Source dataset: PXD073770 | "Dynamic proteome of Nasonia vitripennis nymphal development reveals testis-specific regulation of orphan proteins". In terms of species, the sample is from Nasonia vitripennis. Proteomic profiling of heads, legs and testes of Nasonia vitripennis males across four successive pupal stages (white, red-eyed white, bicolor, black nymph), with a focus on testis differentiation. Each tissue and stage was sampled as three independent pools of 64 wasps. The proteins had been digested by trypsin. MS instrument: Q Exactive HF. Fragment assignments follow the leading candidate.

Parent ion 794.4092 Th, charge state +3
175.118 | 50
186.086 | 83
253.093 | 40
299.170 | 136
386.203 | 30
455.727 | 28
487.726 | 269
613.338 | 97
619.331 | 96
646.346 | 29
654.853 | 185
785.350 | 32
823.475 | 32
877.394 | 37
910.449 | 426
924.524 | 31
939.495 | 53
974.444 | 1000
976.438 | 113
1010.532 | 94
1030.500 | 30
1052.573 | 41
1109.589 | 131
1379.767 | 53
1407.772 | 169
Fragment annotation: 175.12 y1, 186.09 b2, 299.17 b3, 386.20 b4, 455.73 y9-CH4SO 2+, 487.73 y9 2+, 613.34 b6, 619.33 b12 2+, 646.35 b13-NH3 2+, 654.85 b13 2+, 823.48 b8, 877.39 y8, 910.45 y9-CH4SO, 924.52 b9, 974.44 y9, 1109.59 b11, 1379.77 a14, 1407.77 b14
Suggested sequence: NALSARPITGQQAVPGAANM(ox)QNR
Estimated probability: 99%
Also possible: nothing close
Chemical formula: C97H165N35O33S | Error: +1.2 ppm | Matched intensity: 88% | Bonds covered: 12 of 22 | Taxon: Nasonia vitripennis | Neutral mass: 2380.206 Da